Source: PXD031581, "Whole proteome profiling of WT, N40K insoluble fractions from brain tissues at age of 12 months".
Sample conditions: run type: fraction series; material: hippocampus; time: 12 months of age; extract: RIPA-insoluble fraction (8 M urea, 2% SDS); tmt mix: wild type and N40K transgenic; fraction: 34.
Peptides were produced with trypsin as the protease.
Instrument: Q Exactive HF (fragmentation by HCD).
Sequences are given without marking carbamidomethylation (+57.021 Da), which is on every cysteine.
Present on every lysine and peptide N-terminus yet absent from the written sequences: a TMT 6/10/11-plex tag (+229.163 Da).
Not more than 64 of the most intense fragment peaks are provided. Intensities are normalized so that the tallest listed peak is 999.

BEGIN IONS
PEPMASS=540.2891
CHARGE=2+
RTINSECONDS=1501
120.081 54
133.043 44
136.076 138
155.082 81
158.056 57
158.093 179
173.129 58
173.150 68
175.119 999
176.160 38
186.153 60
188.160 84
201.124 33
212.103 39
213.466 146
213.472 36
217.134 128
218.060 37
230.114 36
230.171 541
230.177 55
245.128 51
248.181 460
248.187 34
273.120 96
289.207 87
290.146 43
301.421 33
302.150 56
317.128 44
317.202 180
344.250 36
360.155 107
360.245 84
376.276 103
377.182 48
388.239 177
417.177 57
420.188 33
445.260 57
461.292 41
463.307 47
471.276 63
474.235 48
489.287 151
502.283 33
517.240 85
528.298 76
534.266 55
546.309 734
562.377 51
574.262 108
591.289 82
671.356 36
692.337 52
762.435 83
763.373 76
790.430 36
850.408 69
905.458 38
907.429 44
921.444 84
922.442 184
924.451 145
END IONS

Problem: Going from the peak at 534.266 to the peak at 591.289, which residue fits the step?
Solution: That is a gap of 57.023, so it matches glycine (G) (residue mass 57.021).

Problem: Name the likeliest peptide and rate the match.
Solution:
* SATGPFDR, probability 99%

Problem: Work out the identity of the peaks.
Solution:
y1: 175.119
y2: 290.146
y4: 534.266
y5: 591.289
y6: 692.337
y7: 763.373
b1: 317.202
b2: 388.239
b3: 489.287
b4: 546.309
b6: 790.430
b7: 905.458
y1-NH3: 158.093
y2-NH3: 273.120
y3-NH3: 420.188
y4-NH3: 517.240
y5-NH3: 574.262
b3-H2O: 471.276
b4-H2O: 528.298
a1: 289.207
a2: 360.245
a3: 461.292
a6: 762.435
int(GP): 155.082
int(ATG-H2O): 212.103
int(PF-CO): 217.134
int(ATG): 230.114
int(PF): 245.128
int(GPF): 302.150
int(PFD): 360.155
int(GPFD): 417.177
immonium F: 120.081
cleaved tag: 230.171

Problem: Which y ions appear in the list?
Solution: y1, y2, y4, y5, y6 and y7.

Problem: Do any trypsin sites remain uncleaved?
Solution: No missed sites.